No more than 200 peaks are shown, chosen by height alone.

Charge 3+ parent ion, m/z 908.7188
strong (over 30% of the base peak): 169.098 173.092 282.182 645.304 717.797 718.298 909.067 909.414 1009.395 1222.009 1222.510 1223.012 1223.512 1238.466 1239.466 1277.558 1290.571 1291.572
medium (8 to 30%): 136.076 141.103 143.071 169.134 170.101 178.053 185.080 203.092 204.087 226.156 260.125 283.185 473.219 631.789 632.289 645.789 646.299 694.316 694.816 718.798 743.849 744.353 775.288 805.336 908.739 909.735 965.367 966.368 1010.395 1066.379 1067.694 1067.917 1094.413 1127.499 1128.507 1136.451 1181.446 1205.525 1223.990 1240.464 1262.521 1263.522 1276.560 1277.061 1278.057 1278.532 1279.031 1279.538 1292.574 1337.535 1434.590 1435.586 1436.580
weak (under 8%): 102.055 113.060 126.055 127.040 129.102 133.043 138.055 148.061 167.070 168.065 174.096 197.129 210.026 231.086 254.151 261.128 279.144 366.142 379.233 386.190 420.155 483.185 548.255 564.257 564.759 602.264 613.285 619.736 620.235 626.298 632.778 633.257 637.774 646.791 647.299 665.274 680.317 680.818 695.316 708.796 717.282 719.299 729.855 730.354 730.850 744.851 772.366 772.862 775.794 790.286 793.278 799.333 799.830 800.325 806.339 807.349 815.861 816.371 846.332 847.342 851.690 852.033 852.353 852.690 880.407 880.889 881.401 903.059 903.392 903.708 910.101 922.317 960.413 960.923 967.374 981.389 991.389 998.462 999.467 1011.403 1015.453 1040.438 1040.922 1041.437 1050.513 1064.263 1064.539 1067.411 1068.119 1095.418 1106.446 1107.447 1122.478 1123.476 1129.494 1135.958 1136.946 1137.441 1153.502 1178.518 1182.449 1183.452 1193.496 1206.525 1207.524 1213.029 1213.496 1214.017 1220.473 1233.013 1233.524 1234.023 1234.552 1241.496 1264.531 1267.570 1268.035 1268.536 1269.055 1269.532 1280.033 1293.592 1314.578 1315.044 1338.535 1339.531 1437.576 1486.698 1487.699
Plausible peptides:
1. PALPSC[Carbamidomethyl]KEDEYPVGSEC[Carbamidomethyl]C[Carbamidomethyl]PKC[Carbamidomethyl]SPG | 0.99
Modifications: carbamidomethylation on C6, carbamidomethylation on C17, carbamidomethylation on C18 and carbamidomethylation on C21; Calculated monoisotopic mass: 2723.1336 Da; Error: +0.4 ppm; Explained intensity: 53%; Backbone bonds with an ion: 18 of 23; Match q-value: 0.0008; From protein: Tumor necrosis factor receptor superfamily member 14 (TNFRSF14, Q92956); Position in protein: 37-60; Precursor neutral mass: 2723.135 Da; Order not shown by the fragments: P1-A2, S5-C6, K7-D9, P23-G24
Peak labels: 173.092 y2, 260.125 y3, 420.155 y4, 548.255 y5, 645.304 y6, 805.336 y7, 965.367 y8, 483.185 y8(2+), 1094.413 y9, 1181.446 y10, 1238.466 y11, 619.736 y11(2+), 1337.535 y12, 1434.590 y13, 717.797 y13(2+), 799.333 y14(2+), 1278.532 y22(2+), 852.690 y22(3+), 169.098 b2, 282.182 b3, 379.233 b4, 626.298 b6, 998.462 b9, 1127.499 b10, 564.257 b10(2+), 1290.571 b11, 645.789 b11(2+), 694.316 b12(2+), 1486.698 b13, 743.849 b13(2+), 772.366 b14(2+), 880.407 b16(2+), 960.413 b17(2+), 1040.438 b18(2+), 1233.013 b21(2+), 708.796 y13-18(2+), 1040.922 y18-18(2+), 1268.035 b22-17(2+), 141.103 a2, 169.134 PV-28 internal, 197.129 PV internal, 226.156 PK internal, 254.151 PVG internal, 386.190 C[Carbamidomethyl]PK internal, 473.219 PSC[Carbamidomethyl]K internal, 602.264 PSC[Carbamidomethyl]KE internal, 102.055 imm E, 133.043 imm C(cam), 136.076 imm Y, 170.101 b2 isotope, 174.096 y2 isotope, 261.128 y3 isotope, 283.185 b3 isotope, 564.759 b10(2+) isotope, 620.235 y11(2+) isotope, 694.816 b12(2+) isotope, 695.316 b12(2+) 2nd isotope, 718.298 y13(2+) isotope, 718.798 y13(2+) 2nd isotope, 719.299 y13(2+) 3rd isotope, 744.353 b13(2+) isotope, 744.851 b13(2+) 2nd isotope, 772.862 b14(2+) isotope, 799.830 y14(2+) isotope, 800.325 y14(2+) 2nd isotope, 806.339 y7 isotope, 807.349 y7 2nd isotope, 960.923 b17(2+) isotope, 966.368 y8 isotope, 967.374 y8 2nd isotope, 999.467 b9 isotope, 1095.418 y9 isotope, 1128.507 b10 isotope, 1182.449 y10 isotope, 1183.452 y10 2nd isotope, 1233.524 b21(2+) isotope, 1234.023 b21(2+) 2nd isotope, 1239.466 y11 isotope, 1240.464 y11 2nd isotope, 1268.536 b22-17(2+) isotope, 1279.031 y22(2+) isotope, 1279.538 y22(2+) 2nd isotope, 1280.033 y22(2+) 3rd isotope, 1291.572 b11 isotope, 1292.574 b11 2nd isotope, 1338.535 y12 isotope, 1339.531 y12 2nd isotope, 1435.586 y13 isotope, 1436.580 y13 2nd isotope, 1437.576 y13 3rd isotope, 1487.699 b13 isotope

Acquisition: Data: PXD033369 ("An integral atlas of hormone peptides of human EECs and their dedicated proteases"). The biological material was derived from Homo sapiens. Recorded for this sample: genotype: wild type. The peptides went into the measurement without being digested by a protease. Recorded on Orbitrap Exploris 480.